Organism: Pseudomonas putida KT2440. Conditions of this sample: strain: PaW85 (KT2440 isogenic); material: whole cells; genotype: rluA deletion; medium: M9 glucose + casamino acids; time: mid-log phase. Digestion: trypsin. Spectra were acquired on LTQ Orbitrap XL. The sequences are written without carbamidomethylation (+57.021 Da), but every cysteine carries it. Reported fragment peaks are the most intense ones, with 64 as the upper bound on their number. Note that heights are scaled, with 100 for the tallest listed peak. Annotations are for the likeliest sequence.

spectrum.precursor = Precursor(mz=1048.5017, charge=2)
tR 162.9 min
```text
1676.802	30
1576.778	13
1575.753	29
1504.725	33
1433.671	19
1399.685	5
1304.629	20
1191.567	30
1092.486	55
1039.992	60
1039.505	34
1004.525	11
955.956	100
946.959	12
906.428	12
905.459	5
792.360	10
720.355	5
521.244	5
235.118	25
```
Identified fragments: {"y6": 720.355, "y7 +W": 906.428, "y9 +GE": 1092.486, "y10 +V": 1191.567, "y11 +L": 1304.629, "y12 +E": 1433.671, "y13 +A": 1504.725, "y14 +A": 1575.753, "y15 +T": 1676.802, "y17²⁺ +PH": 955.956, "b5": 521.244, "b8 +AAE": 792.360, "b9 +L": 905.459, "b10 +V": 1004.525, "y17-H2O²⁺": 946.959, "precursor-H2O²⁺": 1039.505, "precursor-NH3²⁺": 1039.992, "int PH": 235.118}
Rank 1: NAPHTAAELVGEWTHGYSR
Est. probability: 0.99
Close rivals: none in contention
Mods: none | Calculated monoisotopic mass: 2094.9872 Da | Intensity explained: 96% | Bond coverage: 10 of 18 | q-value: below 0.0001 | Protein: Glycine dehydrogenase (decarboxylating) 1 (gcvP1, Q88P65) | Position in protein: 889-907 | Precursor neutral mass: 2094.989 Da | Residues the ladder does not order: N1-A2, P3-H4, G11-E12, T14-R19